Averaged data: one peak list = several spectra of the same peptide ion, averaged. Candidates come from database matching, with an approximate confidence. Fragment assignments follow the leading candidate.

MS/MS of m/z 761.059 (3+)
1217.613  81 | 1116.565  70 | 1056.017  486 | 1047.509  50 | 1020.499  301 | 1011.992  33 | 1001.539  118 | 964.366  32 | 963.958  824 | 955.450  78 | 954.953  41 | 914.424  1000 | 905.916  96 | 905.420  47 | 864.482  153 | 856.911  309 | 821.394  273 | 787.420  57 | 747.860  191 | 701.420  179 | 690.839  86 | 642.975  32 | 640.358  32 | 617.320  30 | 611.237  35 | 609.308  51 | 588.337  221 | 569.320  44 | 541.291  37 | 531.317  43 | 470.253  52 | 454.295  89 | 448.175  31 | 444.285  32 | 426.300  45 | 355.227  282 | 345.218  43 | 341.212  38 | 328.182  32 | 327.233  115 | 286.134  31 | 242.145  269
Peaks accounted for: y3 at 345.218 | y4 at 444.285 | y5 at 531.317 | y6 at 588.337 | y7 at 701.420 | y8 at 864.482 | y9 at 1001.539 | y10 at 1116.565 | y11 at 1217.613 | y11 2+ at 609.308 | y12 2+ at 690.839 | y13 2+ at 747.860 | y14 2+ at 821.394 | y15 2+ at 856.911 | y16 2+ at 914.424 | y17 2+ at 963.958 | y18 2+ at 1020.499 | y19 2+ at 1056.017 | b3 at 242.145 | b4 at 355.227 | b5 at 454.295 | b6 at 569.320 | b7 at 640.358 | b8 at 787.420 | y16-H2O 2+ at 905.420 | y16-NH3 2+ at 905.916 | y17-H2O 2+ at 954.953 | y17-NH3 2+ at 955.450 | y18-NH3 2+ at 1011.992 | b10-NH3 at 1047.509 | a4 at 327.233 | a5 at 426.300 | internal-VDA at 286.134 | internal-LVD at 328.182 | internal-DAFN at 448.175
Best match: AVALVDAFNYTDHYLGSVLGR 0.99
PTMs: none
Chemical formula: C104H157N27O31
Calculated mass: 2280.1539 Da
Bonds covered: 17 of 20
Residues whose order the peaks leave open: A1-V2, L19-R21

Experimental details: This sample is of Zea mays origin. Peptide fragmentation: CID.